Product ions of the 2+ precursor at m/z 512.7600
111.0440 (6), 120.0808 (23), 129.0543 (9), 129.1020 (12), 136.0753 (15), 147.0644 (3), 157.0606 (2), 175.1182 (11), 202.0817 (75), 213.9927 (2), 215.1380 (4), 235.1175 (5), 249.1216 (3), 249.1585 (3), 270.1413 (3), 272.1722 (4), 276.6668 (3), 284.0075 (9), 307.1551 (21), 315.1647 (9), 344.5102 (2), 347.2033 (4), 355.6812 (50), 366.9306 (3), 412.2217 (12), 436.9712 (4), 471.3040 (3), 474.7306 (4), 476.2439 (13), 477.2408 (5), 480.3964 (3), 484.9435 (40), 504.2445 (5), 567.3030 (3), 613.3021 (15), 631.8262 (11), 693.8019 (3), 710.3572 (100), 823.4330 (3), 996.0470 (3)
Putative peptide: SNLPHEATR
Est. probability: 0.99
Mass error: -4.2 ppm; Bonds covered: 6 of 8; Source protein: Cytochrome P450 2E1 (CYP2E1, P05181); Protein's organism: Homo sapiens; Residues whose order the peaks leave open: S1-N2, A7-T8
Peak labels: [(175.1182, "y1"), (347.2033, "y3"), (476.2439, "y4"), (613.3021, "y5"), (307.1551, "y5^2"), (710.3572, "y6"), (355.6812, "y6^2"), (823.4330, "y7"), (202.0817, "b2"), (315.1647, "b3"), (412.2217, "b4"), (504.2445, "parent-NH3^2"), (235.1175, "int. PH"), (477.2408, "int. LPHE")]

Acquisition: The sample comes from Homo sapiens. The data were collected using HCD fragmentation.